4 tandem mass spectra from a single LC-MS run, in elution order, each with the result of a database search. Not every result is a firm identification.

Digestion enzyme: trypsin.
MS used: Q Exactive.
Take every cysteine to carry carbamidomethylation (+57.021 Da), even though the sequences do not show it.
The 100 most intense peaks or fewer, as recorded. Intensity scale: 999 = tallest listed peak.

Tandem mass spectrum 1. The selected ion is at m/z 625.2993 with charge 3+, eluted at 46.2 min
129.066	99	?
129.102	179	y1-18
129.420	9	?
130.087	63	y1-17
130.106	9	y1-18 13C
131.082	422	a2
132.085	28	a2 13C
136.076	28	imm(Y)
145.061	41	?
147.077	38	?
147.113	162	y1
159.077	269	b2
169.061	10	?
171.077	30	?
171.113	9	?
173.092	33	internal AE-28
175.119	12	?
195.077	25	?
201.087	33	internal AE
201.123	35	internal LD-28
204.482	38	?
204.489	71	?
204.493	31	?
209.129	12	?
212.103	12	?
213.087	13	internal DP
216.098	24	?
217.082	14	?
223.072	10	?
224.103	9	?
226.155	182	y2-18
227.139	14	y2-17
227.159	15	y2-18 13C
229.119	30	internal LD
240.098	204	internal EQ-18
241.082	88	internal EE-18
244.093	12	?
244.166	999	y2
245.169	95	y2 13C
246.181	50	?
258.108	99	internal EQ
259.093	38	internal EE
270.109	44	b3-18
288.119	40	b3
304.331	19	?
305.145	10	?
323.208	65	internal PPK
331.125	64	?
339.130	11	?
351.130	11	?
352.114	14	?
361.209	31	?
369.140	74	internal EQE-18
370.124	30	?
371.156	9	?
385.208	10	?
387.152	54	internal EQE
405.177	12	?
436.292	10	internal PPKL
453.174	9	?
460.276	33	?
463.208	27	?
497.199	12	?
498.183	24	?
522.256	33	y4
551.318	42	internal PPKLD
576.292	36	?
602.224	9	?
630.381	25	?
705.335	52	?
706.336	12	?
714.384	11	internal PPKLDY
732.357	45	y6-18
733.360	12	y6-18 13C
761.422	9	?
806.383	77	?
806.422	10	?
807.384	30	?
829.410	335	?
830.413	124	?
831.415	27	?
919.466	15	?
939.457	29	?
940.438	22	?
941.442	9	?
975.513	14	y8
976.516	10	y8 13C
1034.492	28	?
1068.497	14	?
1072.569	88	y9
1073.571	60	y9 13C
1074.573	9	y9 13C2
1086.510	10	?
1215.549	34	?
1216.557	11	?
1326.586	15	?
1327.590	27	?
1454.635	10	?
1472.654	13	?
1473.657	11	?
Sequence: SAEQEEQPPKLDYDPK (fairly high, 90%)
PTMs: none; Formula: C81H124N20O31; Theoretical neutral mass: 1872.8741 Da; Cleavages seen: 7 of 15

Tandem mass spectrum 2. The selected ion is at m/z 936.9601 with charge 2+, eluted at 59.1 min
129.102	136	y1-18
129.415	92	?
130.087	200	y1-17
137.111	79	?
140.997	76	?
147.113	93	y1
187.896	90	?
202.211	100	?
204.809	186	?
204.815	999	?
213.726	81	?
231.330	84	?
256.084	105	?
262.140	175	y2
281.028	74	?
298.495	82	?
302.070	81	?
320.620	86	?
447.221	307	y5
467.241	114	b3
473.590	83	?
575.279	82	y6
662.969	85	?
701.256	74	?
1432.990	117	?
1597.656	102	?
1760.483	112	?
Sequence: FYRPTEVEYLQGGADK (fairly high, 90%)
PTMs: none; Formula: C85H125N21O27; Theoretical neutral mass: 1871.9054 Da; Cleavages seen: 5 of 15

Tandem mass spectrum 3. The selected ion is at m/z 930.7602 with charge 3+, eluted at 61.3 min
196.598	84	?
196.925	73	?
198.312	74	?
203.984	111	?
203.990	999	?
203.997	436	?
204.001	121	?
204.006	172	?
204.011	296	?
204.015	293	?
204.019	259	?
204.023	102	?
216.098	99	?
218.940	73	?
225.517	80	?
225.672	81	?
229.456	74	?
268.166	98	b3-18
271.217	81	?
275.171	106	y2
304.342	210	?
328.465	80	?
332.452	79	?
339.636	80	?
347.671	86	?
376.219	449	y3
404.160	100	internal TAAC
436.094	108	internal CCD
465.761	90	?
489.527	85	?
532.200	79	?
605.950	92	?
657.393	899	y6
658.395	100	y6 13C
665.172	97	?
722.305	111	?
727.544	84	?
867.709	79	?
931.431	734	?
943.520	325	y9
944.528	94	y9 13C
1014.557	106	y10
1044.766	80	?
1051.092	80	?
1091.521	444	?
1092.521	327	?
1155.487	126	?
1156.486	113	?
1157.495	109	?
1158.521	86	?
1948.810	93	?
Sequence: VSVPSHMWTAACCDSSAASQPAITQK (low, 60%)

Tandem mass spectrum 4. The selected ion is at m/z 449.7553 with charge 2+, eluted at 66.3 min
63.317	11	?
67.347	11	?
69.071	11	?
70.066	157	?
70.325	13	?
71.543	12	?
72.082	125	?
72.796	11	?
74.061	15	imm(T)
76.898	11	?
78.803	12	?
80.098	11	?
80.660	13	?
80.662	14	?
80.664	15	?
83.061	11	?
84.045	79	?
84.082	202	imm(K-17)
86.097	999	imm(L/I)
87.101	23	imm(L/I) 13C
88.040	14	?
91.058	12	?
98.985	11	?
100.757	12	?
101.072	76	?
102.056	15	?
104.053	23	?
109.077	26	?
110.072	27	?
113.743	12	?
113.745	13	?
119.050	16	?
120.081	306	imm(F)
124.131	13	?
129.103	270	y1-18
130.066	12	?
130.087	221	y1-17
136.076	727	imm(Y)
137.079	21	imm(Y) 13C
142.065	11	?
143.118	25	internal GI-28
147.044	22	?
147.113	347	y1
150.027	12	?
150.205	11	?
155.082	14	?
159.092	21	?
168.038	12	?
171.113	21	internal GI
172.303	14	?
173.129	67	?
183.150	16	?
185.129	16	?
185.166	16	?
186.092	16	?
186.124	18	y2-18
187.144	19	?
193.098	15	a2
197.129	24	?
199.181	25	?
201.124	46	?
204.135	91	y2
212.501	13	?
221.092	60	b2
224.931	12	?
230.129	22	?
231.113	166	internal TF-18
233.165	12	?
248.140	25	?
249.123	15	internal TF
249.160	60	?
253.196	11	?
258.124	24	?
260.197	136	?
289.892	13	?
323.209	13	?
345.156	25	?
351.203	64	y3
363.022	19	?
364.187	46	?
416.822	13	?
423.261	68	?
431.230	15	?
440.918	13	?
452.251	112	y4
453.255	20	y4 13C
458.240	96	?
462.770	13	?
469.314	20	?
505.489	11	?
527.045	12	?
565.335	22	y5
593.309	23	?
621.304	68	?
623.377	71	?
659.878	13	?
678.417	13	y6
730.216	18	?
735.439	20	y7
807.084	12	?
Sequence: YGIITFGK (high, 98%)
PTMs: none; Formula: C44H67N9O11; Theoretical neutral mass: 897.4960 Da; Cleavages seen: 7 of 7